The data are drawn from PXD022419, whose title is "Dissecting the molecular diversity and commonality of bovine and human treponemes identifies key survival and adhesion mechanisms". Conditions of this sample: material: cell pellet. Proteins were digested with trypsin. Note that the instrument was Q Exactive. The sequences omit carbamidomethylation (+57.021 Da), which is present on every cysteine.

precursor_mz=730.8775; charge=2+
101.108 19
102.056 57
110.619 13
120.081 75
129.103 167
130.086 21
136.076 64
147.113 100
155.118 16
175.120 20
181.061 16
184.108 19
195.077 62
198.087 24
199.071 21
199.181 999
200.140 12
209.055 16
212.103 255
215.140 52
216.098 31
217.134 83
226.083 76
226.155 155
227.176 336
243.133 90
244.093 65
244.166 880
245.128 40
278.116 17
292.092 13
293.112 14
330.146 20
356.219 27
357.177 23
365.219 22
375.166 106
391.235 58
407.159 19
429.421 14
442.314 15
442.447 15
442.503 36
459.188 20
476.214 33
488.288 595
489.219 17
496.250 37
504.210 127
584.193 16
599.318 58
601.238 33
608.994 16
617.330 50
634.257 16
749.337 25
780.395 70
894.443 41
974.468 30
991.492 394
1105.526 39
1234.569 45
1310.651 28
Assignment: IIENPNYEPFPK
Confidence in the match: 0.99
Alternative assignments: nothing close
Modified residues: none; Formula: C69H101N15O20; Monoisotopic mass: 1459.7347 Da; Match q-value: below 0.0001; Protein match: Alpha-1,4 glucan phosphorylase (glgP, A0A0B7H314); Measured neutral mass: 1459.740 Da; Order taken from the database: none
Annotation:
101.108 19 imm K
102.056 57 imm E
110.619 13 ?
120.081 75 imm F
129.103 167 y(1)-H2O
130.086 21 y(1)-NH3
136.076 64 imm Y
147.113 100 y(1)
155.118 16 ?
175.120 20 ?
181.061 16 ?
184.108 19 internal NP-CO
195.077 62 ?
198.087 24 ?
199.071 21 ?
199.181 999 a(2)
200.140 12 ?
209.055 16 ?
212.103 255 internal NP
215.140 52 internal IE-CO
216.098 31 internal EN-CO
217.134 83 internal PF-CO
226.083 76 internal EN-H2O
226.155 155 y(2)-H2O
227.176 336 b(2)
243.133 90 internal IE
244.093 65 internal EN
244.166 880 y(2)
245.128 40 internal PF
278.116 17 internal NY
292.092 13 ?
293.112 14 internal YE
330.146 20 ?
356.219 27 b(3)
357.177 23 internal IEN
365.219 22 ?
375.166 106 internal PNY
391.235 58 y(3)
407.159 19 internal NYE
429.421 14 ?
442.314 15 ?
442.447 15 ?
442.503 36 ?
459.188 20 ?
476.214 33 ?
488.288 595 y(4)
489.219 17 ?
496.250 37 y(8)++
504.210 127 internal PNYE
584.193 16 ?
599.318 58 y(5)-H2O
601.238 33 ?
608.994 16 ?
617.330 50 y(5)
634.257 16 ?
749.337 25 ?
780.395 70 y(6)
894.443 41 y(7)
974.468 30 y(8)-NH3
991.492 394 y(8)
1105.526 39 y(9)
1234.569 45 y(10)
1310.651 28 ?